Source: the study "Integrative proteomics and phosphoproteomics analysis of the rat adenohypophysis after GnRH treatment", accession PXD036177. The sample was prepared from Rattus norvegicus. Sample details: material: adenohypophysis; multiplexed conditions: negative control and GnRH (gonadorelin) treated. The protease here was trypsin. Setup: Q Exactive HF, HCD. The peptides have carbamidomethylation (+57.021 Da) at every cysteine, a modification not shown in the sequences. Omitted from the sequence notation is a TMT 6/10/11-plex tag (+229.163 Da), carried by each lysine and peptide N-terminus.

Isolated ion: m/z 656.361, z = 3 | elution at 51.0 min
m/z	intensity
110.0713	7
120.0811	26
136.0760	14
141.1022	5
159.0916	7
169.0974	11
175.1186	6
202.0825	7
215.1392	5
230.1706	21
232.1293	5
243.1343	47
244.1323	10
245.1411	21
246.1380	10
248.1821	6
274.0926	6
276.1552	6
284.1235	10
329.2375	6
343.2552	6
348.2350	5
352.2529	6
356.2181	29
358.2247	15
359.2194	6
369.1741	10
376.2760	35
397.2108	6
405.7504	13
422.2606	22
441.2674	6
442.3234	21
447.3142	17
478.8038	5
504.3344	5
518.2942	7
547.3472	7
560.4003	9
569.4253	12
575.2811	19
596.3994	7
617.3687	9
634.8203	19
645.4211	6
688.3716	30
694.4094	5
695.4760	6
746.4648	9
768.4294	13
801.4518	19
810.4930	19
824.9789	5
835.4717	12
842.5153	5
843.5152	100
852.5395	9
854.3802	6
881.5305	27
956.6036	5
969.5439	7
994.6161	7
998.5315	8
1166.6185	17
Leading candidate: NACLLPAYFAVTEIR
Certainty: high, 99%
Modifications: only the fixed ones | Elemental formula: C87[13C]4H144N21[15N]O24S | Matched intensity: 23% | Backbone bonds with an ion: 8 of 14 | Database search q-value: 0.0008
Peak assignments:
175.1186  y1
518.2942  y4
617.3687  y5
835.4717  y7
998.5315  y8
1166.6185  y10
575.2811  b3
688.3716  b4
801.4518  b5
969.5439  b7
120.0811  imm. F
136.0760  imm. Y
230.1706  tag ion